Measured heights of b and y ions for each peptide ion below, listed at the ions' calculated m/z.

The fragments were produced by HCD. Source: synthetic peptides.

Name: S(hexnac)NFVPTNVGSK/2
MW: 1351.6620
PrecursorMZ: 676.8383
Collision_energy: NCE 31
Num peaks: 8
291.166 2 y3
351.693 3 y7 2+
390.235 3 y4
504.278 3 y5
605.325 2 y6
702.378 100 y7
801.446 12 y8
948.515 7 y9

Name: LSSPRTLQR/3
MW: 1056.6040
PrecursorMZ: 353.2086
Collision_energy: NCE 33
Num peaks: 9
175.119 18 y1
201.123 2 b2
303.178 2 y2
385.735 12 y6 2+
416.262 3 y3
429.251 26 y7 2+
472.767 100 y8 2+
517.309 9 y4
642.357 2 b6

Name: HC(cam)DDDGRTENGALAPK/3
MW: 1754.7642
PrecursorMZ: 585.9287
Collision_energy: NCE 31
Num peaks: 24
147.113 13 y1
244.166 100 y2
298.097 17 b2
315.203 12 y3
413.124 4 b3
428.287 1 y4
428.654 1 b7 2+
528.151 8 b4
543.699 3 b9 2+
557.304 47 y11 2+
600.720 3 b10 2+
614.818 10 y12 2+
629.231 16 b11 2+
643.178 27 b5
664.750 80 b12 2+
670.388 4 y7
672.331 6 y13 2+
721.292 75 b13 2+
729.845 19 y14 2+
756.810 66 b14 2+
799.431 2 y8
809.860 47 y15 2+
900.479 3 y9
1328.492 3 b12

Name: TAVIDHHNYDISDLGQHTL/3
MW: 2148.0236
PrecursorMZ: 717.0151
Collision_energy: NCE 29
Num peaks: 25
132.102 13 y1
173.092 87 b2
233.150 15 y2
272.160 34 b3
370.208 31 y3
444.720 17 b8 2+
526.251 6 b9 2+
555.289 24 y5
583.765 100 b10 2+
637.330 9 b6
640.307 11 b11 2+
668.373 30 y6
741.336 30 b13 2+
774.389 8 b7
783.400 21 y7
825.387 15 y14 2+
870.432 48 y8
882.900 12 y15 2+
888.432 9 b8
939.442 20 y16 2+
983.516 11 y9
988.977 25 y17 2+
1098.543 9 y10
1166.522 9 b10
1375.649 10 y12

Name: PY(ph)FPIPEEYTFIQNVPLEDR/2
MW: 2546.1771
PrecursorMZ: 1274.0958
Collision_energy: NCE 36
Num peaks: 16
175.119 13 y1
290.146 6 y2
341.090 100 b2
488.158 77 b3
585.211 11 b4
629.325 38 y5
698.295 18 b5
728.394 5 y6
842.437 5 y7
970.495 9 y8
1083.579 11 y9
1230.648 12 y10
1331.695 6 y11
1494.759 5 y12
1623.801 5 y13
1849.897 22 y15

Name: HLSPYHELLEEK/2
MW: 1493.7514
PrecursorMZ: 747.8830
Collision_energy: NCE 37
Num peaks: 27
147.113 13 y1
251.150 100 b2
276.155 18 y2
338.182 13 b3
368.182 13 b6 2+
405.198 8 y3
432.704 39 b7 2+
449.237 3 y7 2+
489.246 14 b8 2+
518.282 9 y4
545.788 1 b9 2+
579.295 2 y9 2+
598.298 10 b5
610.309 2 b10 2+
622.812 1 y10 2+
631.366 12 y5
735.357 2 b6
760.409 10 y6
864.400 9 b7
897.468 15 y7
977.484 7 b8
1060.531 5 y8
1090.568 4 b9
1157.584 13 y9
1219.611 3 b10
1244.616 19 y10
1357.700 3 y11

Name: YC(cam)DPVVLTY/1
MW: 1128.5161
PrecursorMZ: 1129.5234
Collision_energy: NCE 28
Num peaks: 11
182.081 1 y1
283.129 6 y2
324.101 14 b2
439.128 54 b3
495.281 3 y4
536.181 13 b4
635.249 61 b5
691.403 19 y6
734.318 100 b6
847.402 60 b7
948.450 26 b8